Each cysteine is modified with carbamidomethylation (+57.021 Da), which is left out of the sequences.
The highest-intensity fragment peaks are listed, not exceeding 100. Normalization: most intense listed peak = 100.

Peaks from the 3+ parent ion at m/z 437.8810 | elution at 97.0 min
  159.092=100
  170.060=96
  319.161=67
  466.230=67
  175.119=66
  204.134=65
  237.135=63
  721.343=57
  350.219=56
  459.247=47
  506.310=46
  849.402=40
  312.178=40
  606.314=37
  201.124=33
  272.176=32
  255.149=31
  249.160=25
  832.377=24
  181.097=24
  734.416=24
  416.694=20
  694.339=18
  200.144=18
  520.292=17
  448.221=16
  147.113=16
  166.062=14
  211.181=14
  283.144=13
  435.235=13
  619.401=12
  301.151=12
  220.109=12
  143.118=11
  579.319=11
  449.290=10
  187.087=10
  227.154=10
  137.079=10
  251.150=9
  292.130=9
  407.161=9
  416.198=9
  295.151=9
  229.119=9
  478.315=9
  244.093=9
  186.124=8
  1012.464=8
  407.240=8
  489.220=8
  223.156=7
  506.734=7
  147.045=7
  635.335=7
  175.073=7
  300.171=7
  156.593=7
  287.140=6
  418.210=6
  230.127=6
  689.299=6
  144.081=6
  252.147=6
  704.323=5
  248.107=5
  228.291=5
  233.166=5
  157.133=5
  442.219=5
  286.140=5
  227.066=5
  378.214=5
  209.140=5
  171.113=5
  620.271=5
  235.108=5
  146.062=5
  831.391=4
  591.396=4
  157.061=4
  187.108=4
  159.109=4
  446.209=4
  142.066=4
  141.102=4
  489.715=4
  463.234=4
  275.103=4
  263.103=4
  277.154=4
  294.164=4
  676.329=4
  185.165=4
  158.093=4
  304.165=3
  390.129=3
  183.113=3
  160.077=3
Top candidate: WLYQDFFHR
Conf.: high
PTMs: none | Monoisotopic mass: 1310.6196 Da | Precursor mass error: +1.2 ppm | Matched intensity: 34% | Bond coverage: 7 of 8 | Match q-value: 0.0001 | Measured neutral mass: 1310.621 Da | Order not shown by the fragments: W1-L2
Labelled peaks:
  159.092 imm(W)
  175.119 y1
  721.343 y5
  459.247 y3
  849.402 y6
  312.178 y2
  606.314 y4
  272.176 a2
  832.377 y6-NH3
  416.694 y6-NH3 2+
  435.235 a3
  416.198 y6-H2O 2+
  295.151 y2-NH3
  1012.464 y7
  506.734 y7 2+
  300.171 b2
  156.593 y2 2+
  230.127 y3 2+
  689.299 b5-NH3
  442.219 y3-NH3
  831.391 y6-H2O
  463.234 b3
  158.093 y1-NH3

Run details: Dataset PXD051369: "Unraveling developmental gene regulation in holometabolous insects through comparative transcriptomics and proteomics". The biological material was derived from Bombyx mori. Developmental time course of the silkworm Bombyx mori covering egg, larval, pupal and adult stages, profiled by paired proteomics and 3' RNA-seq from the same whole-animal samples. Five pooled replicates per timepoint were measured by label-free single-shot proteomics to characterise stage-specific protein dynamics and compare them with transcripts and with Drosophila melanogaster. Sample conditions: material: whole animal; time: egg, freshly laid (white); stage: egg. Proteins were proteolysed with trypsin. Note that the data were acquired on Orbitrap Exploris 480 with HCD fragmentation.